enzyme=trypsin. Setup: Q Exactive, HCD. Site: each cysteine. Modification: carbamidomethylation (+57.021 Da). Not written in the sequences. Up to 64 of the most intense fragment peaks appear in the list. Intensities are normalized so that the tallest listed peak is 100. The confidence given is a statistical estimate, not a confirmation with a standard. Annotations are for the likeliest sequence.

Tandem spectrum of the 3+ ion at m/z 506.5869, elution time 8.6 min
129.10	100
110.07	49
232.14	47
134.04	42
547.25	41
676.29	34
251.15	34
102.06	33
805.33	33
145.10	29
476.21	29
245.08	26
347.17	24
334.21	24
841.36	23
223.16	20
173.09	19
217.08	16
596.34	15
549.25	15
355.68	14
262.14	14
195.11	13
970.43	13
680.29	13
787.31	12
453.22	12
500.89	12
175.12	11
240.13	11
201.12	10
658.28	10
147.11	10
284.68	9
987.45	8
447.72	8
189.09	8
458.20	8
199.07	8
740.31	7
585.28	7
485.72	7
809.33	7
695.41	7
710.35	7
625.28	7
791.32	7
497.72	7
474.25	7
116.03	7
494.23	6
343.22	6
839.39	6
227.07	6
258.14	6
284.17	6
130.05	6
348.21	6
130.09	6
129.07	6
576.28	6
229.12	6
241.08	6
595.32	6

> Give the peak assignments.
102.06 = a1+, 175.12 = y1+, 232.14 = y2+, 240.13 = b2-H2O+, 258.14 = b2+, 347.17 = y3+, 348.21 = b6-H2O++, 458.20 = y4-H2O+, 476.21 = y4+, 547.25 = y5+, 596.34 = b5-H2O+, 658.28 = y6-H2O+, 676.29 = y6+, 695.41 = b6-H2O+, 805.33 = y7+

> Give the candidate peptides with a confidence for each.
EKKEVVEEAEN[Deamidated]GR, very high, 99%

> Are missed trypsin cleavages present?
Count: 2. Location: after K2 and K3.

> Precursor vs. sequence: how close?
The deviation from the calculated m/z of 506.5862 is +1.3 ppm.

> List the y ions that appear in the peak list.
y1, y2, y3, y4, y5, y6 and y7.